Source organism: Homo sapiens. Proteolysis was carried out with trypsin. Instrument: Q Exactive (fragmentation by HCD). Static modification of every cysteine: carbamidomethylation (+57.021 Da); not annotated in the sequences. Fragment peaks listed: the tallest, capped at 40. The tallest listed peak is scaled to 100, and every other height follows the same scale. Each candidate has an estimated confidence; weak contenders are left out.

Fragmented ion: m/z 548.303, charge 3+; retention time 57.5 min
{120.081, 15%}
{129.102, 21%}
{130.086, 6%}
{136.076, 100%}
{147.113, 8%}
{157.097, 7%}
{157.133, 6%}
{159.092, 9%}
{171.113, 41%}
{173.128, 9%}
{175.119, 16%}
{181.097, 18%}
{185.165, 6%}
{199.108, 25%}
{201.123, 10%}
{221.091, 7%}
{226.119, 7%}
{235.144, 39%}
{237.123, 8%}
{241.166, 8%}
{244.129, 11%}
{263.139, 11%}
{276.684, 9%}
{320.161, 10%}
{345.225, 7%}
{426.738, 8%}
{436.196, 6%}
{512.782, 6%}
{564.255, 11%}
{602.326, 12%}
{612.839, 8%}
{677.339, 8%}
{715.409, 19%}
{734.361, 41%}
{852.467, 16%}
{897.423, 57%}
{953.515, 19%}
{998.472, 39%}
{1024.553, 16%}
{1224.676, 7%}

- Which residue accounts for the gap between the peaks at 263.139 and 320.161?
  Difference 57.022, in line with glycine (G) (residue mass 57.021).

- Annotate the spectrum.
  y1 175.119, y3 345.225, y5 602.326, y6 715.409, y7 852.467, y7^2+ 426.738, y8 953.515, y9 1024.553, y9^2+ 512.782, y11 1224.676, y11^2+ 612.839, b2 263.139, b3 320.161, a2 235.144, int. GV-CO 129.102, int. GV 157.097, int. LG 171.113, int. SL-CO 173.128, int. SL 201.123, int. YG 221.091, int. GVS-H2O 226.119, int. GVS 244.129, immonium Y 136.076

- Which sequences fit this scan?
  VYGVSLATHLQELGR - confident